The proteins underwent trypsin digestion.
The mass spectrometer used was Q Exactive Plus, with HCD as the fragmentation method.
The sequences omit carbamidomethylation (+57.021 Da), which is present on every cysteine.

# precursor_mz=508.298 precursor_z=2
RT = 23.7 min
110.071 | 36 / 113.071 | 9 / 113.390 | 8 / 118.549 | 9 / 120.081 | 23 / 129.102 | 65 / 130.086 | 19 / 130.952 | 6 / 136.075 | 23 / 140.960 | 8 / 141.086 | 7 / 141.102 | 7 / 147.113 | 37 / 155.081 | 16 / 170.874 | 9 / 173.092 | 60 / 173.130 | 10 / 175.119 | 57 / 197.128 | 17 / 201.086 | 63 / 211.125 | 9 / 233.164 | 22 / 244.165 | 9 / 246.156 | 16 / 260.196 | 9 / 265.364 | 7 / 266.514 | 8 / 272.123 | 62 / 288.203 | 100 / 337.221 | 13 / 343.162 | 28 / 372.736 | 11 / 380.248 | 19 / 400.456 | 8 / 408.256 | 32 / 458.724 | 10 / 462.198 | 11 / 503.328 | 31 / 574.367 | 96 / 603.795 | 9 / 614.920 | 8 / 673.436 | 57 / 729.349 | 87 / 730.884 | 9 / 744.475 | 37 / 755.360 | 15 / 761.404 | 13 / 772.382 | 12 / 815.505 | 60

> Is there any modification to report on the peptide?
No reportable modification.

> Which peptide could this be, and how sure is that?
AEAAVASLKR [99%]

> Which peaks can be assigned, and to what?
173.092 (a2); 175.119 (y1); 201.086 (b2); 272.123 (b3); 337.221 (y6 2+); 343.162 (b4); 372.736 (y7 2+); 408.256 (y8 2+); 503.328 (y4); 574.367 (y5); 673.436 (y6); 744.475 (y7); 815.505 (y8)

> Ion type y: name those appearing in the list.
y1, y4, y5, y6, y7 and y8.